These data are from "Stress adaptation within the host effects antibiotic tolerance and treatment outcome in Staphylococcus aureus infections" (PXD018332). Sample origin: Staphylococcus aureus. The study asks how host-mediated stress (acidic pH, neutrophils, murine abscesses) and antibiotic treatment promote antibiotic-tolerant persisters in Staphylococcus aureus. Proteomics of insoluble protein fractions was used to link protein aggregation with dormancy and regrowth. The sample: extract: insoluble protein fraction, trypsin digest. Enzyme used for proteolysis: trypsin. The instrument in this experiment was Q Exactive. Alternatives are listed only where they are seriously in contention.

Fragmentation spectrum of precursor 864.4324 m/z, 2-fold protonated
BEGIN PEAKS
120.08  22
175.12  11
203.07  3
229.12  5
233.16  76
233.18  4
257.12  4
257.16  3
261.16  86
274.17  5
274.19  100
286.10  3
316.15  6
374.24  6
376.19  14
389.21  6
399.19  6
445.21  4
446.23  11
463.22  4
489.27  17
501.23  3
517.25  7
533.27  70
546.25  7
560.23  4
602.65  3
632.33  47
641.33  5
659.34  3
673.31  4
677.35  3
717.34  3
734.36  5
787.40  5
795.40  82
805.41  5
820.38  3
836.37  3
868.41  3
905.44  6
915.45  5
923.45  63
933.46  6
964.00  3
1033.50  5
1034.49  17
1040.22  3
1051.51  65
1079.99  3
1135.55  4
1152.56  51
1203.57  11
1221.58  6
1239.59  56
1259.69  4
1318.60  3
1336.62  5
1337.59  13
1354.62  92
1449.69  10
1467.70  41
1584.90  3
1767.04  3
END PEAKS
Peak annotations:
- 274.19: y2
- 1354.62: y12
- 261.16: b2
- 795.40: y7
- 233.16: a2
- 533.27: y5
- 1051.51: y9
- 923.45: y8
- 1239.59: y11
- 1152.56: y10
- 632.33: y6
- 1467.70: y13
- 120.08: Imm-F
- 489.27: b4
- 1034.49: y9-NH3
- 376.19: FID internal
- 1337.59: y12-NH3
- 446.23: y4
- 175.12: y1
- 1449.69: y13-H2O
- 517.25: y9-H2O²⁺
- 905.44: y8-H2O
- 389.21: y3
- 316.15: IDS internal
- 374.24: b3
- 1221.58: y11-H2O
- 933.46: b8
- 1336.62: y12-H2O
- 229.12: ID internal
- 1033.50: y9-H2O
- 805.41: b7
- 915.45: b8-H2O
- 787.40: b7-H2O
- 734.36: y13²⁺
- 463.22: FIDS internal
- 257.12: QQ internal
- 659.34: b6-H2O
- 677.35: b6
- 257.16: y2-NH3
- 203.07: DS internal
Top hit: LFIDSTQQYVSGDVR
Est. probability: 99%
PTMs: none
Theoretical neutral mass: 1726.8526 Da
Precursor error: -1.4 ppm
Protein: Argininosuccinate synthase (argG, P63644)
Observed mass: 1726.850 Da
Residues the ladder does not order: L1-F2